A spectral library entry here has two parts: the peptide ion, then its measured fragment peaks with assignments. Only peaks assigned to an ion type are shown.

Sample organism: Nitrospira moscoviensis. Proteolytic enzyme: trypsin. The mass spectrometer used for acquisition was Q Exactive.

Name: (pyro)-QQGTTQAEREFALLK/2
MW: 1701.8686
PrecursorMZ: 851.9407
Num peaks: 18
120.081 45 F immonium
129.103 100 y1-18
130.087 47 y1-17
147.113 66 y1
240.098 15 b2
260.197 46 y2
373.282 13 y3
398.169 13 b4
481.206 15 b5-18
843.431 12 parent-17^2
1112.500 25 b10
1259.568 12 b11
1302.609 14 a12
1330.606 40 b12
1415.702 28 a13
1443.697 34 b13
1528.777 14 a14
1556.786 14 b14
Confidence: 99%

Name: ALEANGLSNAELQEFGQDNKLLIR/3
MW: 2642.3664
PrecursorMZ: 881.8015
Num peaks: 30
185.129 100 b2
186.088 21 int AN
201.088 27 int EA
201.123 19 int LS
202.083 12 int SN
215.140 12 int LE-28
242.150 17 int LQ
243.109 12 int ANG
243.135 15 int LE
285.156 14 int NGL
288.204 18 y2
297.120 14 int EAN-18
314.172 46 b3
315.131 22 int EAN
401.289 29 y3
402.163 13 int SNAE
514.374 22 y4
539.251 13 b6-17
756.510 36 y6
787.438 11 y13^2
871.536 15 y7
887.476 13 y15^2
988.022 16 y17^2
1056.620 53 y9
1203.692 54 y10
1332.728 43 y11
1443.768 19 y12-17
1460.786 32 y12
1573.862 20 y13
1702.917 14 y14
Confidence: 99%

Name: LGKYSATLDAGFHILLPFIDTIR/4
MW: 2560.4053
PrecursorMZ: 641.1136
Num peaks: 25
186.124 21 y3-18^2
187.144 21 int TL-28
201.124 16 int LD-28
215.140 16 int TL
217.134 46 int PF-28
229.118 18 int LD
245.130 26 int PF
251.151 12 int HI
300.155 18 int LDA
389.252 70 y3
409.222 13 b8-17^2
431.246 18 y7^2
462.274 26 b4
504.279 100 y4
617.364 83 y5
620.344 13 b6
681.347 36 b13^2
721.395 15 b7
737.891 29 b14^2
764.431 52 y6
794.428 22 b15^2
861.484 62 y7
1087.656 14 y9
1088.657 14 y9+i
1224.638 15 b12
Confidence: 99%